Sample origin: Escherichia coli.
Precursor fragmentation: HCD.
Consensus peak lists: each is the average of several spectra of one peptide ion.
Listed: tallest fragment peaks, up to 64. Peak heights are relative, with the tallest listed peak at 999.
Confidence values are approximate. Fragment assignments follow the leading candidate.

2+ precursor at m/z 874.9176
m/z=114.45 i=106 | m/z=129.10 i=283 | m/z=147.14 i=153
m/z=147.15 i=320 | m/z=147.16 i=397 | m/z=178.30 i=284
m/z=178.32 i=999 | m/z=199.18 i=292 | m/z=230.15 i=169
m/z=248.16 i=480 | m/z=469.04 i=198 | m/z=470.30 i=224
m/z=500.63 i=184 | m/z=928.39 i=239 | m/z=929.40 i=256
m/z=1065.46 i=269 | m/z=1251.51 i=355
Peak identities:
248.16	y2
928.39	y7
1065.46	y8
1251.51	y9
129.10	y1-H2O
230.15	y2-H2O
199.18	a2
929.40	y7 iso1
Rank 1: LIDGVWHDTWYDTK (fairly confident)
PTMs: none | Molecular formula: C82H113N19O24 | Calculated mass: 1747.8206 Da | Organism: Escherichia coli | Order not fixed by the main ion series: L1-V5, D8-D12, T13-K14